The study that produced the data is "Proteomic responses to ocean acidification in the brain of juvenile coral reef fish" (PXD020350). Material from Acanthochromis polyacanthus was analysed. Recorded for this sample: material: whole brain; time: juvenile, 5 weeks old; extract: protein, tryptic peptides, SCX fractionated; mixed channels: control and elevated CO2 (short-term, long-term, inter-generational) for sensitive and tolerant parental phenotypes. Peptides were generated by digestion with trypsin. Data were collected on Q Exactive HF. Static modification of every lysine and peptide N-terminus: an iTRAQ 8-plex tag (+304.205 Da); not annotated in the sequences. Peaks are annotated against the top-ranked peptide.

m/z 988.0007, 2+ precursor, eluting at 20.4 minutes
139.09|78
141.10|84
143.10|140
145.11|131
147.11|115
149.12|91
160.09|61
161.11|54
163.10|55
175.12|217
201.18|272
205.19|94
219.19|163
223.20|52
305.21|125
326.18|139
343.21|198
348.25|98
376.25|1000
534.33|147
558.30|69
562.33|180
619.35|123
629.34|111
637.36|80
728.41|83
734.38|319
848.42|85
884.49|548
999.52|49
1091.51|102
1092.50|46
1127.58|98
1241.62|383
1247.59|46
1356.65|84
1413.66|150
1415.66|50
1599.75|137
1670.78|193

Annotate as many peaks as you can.
y1 +R at 175.12, y3 +PA at 343.21, y5 +SQ at 558.30, y6 +A at 629.34, y7 +V at 728.41, y9 +GV at 884.49, y10 +D at 999.52, y11 +Q at 1127.58, y12 +N at 1241.62, y13 +N[+0.9840] at 1356.65, y14 +G at 1413.66, y15 +W at 1599.75, b1 +A at 376.25, b2 +W at 562.33, b3 +G at 619.35, b4 +N[+0.9840] at 734.38, b5 +N at 848.42, b7 +QD at 1091.51, b9 +GV at 1247.59, y3-NH3 at 326.18, a1 at 348.25, a2 at 534.33

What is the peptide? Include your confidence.
AWGN[+0.9840]NQDGVVASQPAR
Est. probability: 0.99
Not ruled out: none in contention

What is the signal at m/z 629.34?
Identity of m/z 629.34: y6 - the last 6 residues (ASQPAR), charge 1+.